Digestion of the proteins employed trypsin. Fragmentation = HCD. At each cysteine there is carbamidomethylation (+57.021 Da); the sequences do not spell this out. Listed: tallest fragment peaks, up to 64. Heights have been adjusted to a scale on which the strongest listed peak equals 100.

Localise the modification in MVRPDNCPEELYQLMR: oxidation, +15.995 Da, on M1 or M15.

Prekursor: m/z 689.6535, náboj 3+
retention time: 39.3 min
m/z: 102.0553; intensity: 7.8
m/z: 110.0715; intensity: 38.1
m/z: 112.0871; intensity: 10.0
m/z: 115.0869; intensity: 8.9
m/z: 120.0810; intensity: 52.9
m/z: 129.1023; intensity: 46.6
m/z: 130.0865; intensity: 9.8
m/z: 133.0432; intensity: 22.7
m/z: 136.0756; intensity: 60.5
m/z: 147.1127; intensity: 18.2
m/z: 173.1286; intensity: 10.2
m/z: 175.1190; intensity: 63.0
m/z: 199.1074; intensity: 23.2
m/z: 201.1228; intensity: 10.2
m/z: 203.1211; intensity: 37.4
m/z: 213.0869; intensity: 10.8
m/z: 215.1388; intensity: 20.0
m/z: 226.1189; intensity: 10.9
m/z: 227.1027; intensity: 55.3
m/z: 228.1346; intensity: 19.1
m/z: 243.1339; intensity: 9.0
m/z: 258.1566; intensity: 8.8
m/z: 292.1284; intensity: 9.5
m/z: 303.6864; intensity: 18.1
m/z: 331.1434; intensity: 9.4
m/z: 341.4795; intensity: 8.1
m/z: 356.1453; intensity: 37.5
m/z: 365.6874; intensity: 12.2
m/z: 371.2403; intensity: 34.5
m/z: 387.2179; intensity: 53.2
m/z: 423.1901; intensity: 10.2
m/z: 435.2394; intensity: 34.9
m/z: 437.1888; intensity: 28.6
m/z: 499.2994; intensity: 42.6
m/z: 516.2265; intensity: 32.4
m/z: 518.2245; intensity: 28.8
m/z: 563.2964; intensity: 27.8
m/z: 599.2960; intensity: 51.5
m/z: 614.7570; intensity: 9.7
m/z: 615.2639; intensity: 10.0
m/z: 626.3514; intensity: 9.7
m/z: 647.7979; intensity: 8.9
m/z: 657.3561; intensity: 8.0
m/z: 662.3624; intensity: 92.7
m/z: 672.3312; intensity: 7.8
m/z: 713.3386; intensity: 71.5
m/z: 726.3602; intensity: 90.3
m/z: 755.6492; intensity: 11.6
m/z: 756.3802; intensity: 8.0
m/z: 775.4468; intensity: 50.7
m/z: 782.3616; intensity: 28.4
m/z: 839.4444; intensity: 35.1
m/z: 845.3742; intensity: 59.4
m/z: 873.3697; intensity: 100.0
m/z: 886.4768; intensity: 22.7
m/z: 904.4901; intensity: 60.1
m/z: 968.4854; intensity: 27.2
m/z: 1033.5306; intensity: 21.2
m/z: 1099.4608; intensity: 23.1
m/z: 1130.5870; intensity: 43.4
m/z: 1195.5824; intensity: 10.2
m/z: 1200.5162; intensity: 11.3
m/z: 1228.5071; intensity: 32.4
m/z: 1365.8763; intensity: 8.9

Supporting ion data: b_6 at 713.3386, y_5 at 726.3602 and b_7 at 873.3697. Fit: M15, not M1. Answer: M15 (MVRPDNCPEELYQLM[Oxidation]R).

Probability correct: 0.99
Assigned peaks: 102.0553 -> Imm-E, 112.0871 -> Imm-R-NH3, 133.0432 -> Imm-C(cam), 136.0756 -> Imm-Y, 175.1190 -> y_1, 199.1074 -> int. PE-CO, 203.1211 -> a_2, 213.0869 -> int. PD, 215.1388 -> int. EL-CO, 227.1027 -> int. PE, 243.1339 -> int. EL, 258.1566 -> y_2-CH4SO, 292.1284 -> int. YQ, 356.1453 -> int. PEE, 371.2403 -> y_3-CH4SO, 387.2179 -> b_3, 435.2394 -> y_3, 437.1888 -> b_7^2, 499.2994 -> y_4-CH4SO, 563.2964 -> y_4, 599.2960 -> b_5, 614.7570 -> b_10^2, 615.2639 -> b_10^2 isotope, 662.3624 -> y_5-CH4SO, 713.3386 -> b_6, 726.3602 -> y_5, 775.4468 -> y_6-CH4SO, 839.4444 -> y_6, 845.3742 -> a_7, 873.3697 -> b_7, 904.4901 -> y_7-CH4SO, 968.4854 -> y_7, 1033.5306 -> y_8-CH4SO, 1099.4608 -> b_9, 1130.5870 -> y_9-CH4SO, 1200.5162 -> a_10, 1228.5071 -> b_10